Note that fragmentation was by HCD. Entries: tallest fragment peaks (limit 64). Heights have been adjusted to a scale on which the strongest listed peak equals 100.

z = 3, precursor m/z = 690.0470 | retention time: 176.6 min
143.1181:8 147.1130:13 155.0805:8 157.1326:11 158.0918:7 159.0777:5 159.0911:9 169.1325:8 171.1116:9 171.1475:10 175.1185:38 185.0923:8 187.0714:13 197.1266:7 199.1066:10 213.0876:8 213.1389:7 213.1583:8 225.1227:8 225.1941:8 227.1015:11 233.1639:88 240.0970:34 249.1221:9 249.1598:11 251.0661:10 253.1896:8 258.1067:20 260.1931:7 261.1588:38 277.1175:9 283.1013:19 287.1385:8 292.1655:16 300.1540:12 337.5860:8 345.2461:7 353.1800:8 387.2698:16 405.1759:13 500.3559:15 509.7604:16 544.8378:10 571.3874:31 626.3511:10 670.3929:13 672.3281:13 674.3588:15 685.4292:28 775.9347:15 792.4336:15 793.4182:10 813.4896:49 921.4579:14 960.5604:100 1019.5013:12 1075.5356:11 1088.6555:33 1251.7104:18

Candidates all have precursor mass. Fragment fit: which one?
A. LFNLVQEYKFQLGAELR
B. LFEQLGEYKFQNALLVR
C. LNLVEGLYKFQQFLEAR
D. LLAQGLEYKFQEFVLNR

Option B. b and y ions matched in the spectrum: 2 for A, 12 for B, 2 for C and 2 for D.

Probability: 99%
Assignments: internal-LG-CO (143.1181), y1-NH3 (158.0918), internal-GE-CO (159.0777), internal-LG (171.1116), y1 (175.1185), internal-GE (187.0714), internal-LV (213.1583), a2 (233.1639), internal-EQ-H2O (240.0970), internal-FE-CO (249.1221), internal-EQ (258.1067), b2 (261.1588), internal-FE (277.1175), internal-YK (292.1655), internal-LGE (300.1540), y3 (387.2698), internal-FEQ (405.1759), y4 (500.3559), y9++ (544.8378), y5 (571.3874), y6 (685.4292), y13++ (775.9347), y7 (813.4896), y8 (960.5604), y9 (1088.6555), y10 (1251.7104)